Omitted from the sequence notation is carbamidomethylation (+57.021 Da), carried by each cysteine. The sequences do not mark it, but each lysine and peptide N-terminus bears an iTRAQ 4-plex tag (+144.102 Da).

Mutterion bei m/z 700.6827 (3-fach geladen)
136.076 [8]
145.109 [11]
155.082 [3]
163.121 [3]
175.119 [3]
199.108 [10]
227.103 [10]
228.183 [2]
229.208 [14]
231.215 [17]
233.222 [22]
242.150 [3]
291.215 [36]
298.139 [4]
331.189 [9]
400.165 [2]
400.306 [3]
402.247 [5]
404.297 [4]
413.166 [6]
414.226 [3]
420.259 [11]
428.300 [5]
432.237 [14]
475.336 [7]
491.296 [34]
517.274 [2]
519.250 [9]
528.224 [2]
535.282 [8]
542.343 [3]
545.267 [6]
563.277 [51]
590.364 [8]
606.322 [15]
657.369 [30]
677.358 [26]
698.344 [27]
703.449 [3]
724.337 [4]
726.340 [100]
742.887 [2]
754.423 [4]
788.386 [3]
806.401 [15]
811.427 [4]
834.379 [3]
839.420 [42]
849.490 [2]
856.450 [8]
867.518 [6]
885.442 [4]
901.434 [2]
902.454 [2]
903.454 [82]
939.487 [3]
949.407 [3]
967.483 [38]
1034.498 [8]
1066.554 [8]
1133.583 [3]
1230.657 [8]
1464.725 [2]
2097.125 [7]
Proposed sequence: WTMYIQVMPEADAEK 0.99
Mods: only the fixed ones
Elemental formula: C89[13C]6H146N20[15N]2O27S2
Mass error: -2.3 ppm
Explained intensity: 75%
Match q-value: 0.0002
From protein: Catalase (NGO_1767, Q5F601)
Residues the ladder does not order: none
Peak assignments: {"726.340": "b4", "903.454": "y7", "563.277": "b3", "839.420": "b5", "967.483": "b6", "291.215": "y1", "491.296": "y3", "698.344": "a4", "677.358": "y5", "806.401": "y6", "606.322": "y4", "432.237": "b2", "145.109": "whole tag", "420.259": "y2", "227.103": "internal PE", "199.108": "internal PE-28", "331.189": "b1", "1034.498": "y8", "136.076": "imm. Y", "535.282": "a3", "1066.554": "b7", "413.166": "internal PEAD", "545.267": "b3-18", "402.247": "y2-18", "811.427": "a5", "298.139": "internal PEA", "414.226": "b2-18", "788.386": "y6-18", "242.150": "internal IQ", "939.487": "a6"}

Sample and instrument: Species of origin: Neisseria gonorrhoeae. Cells grown 20 h on GC agar, lysed in urea/SDS with sonication, reduced, alkylated, acetone-precipitated, trypsin-digested, iTRAQ 4plex labelled and pooled; high-pH RP fractionation into 12 fractions; nano-LC C18 on Q Exactive. Recorded for this sample: material: cells; medium: GC agar; time: 20 h growth; extract: whole-cell lysate, tryptic peptides; itraq channels: reference strain ATCC 49226 (114) and three cephalosporin-resistant clinical isolates (115, 116, 117). Proteins were cut into peptides with trypsin. MS/MS acquired on Q Exactive.